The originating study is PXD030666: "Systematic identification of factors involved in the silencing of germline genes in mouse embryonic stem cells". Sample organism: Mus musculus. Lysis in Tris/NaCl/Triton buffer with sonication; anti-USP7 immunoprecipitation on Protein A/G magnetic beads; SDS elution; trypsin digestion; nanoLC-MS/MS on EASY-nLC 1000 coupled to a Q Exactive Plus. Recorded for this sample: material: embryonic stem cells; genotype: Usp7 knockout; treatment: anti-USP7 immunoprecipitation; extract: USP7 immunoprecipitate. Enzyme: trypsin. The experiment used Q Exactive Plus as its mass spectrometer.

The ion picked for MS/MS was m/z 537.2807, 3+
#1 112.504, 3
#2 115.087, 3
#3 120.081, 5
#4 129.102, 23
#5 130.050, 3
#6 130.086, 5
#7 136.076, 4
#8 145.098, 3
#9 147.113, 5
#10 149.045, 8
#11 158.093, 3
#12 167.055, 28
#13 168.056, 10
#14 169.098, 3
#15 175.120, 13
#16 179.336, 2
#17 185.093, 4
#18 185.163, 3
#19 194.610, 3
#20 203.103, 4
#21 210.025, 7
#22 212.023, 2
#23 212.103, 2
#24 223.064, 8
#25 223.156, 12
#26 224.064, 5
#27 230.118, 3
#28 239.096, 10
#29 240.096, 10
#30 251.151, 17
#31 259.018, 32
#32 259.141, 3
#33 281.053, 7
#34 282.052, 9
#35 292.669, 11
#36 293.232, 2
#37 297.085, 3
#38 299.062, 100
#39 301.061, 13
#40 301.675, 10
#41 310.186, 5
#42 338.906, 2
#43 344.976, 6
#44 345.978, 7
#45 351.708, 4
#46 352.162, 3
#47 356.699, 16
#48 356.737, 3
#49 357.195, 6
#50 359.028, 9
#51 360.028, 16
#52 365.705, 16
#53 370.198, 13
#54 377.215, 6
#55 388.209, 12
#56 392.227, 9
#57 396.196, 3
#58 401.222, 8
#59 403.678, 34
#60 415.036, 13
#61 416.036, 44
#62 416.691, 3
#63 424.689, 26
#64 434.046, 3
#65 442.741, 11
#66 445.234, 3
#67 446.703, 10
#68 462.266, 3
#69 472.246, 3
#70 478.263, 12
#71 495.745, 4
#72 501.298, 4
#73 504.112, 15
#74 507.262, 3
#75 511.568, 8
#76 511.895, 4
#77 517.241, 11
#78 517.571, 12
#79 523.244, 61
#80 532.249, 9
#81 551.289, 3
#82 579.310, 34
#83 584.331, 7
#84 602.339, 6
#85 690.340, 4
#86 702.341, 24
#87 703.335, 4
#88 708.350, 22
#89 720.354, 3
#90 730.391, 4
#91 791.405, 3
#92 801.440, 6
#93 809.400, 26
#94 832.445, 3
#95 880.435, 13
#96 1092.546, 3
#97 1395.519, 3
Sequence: HIHITQATETTTTR [confident]
Modified residues: none
Formula: C67H112N22O24
Matched intensity: 31%
Bonds covered: 11 of 13
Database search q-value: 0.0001
Species: Mus musculus
Stretches of unproven order: H1-I2
Peak identities:
- y1-NH3, 158.09
- y1, 175.12
- b3++, 194.61
- a2, 223.16
- b2, 251.15
- y2-NH3, 259.14
- b5-H2O++, 292.67
- b5++, 301.68
- b6-H2O++, 356.70
- b6-NH3++, 357.20
- b6++, 365.71
- b3-H2O, 370.20
- y3, 377.22
- b3, 388.21
- y7-H2O++, 396.20
- b7++, 401.22
- b8-H2O++, 442.74
- y4, 478.26
- y9-H2O++, 495.75
- b4, 501.30
- b9-H2O++, 507.26
- y5, 579.31
- b5-H2O, 584.33
- b5, 602.34
- y6-H2O, 690.34
- y6, 708.35
- b6, 730.39
- y7-H2O, 791.41
- b7, 801.44
- y7, 809.40
- y8, 880.44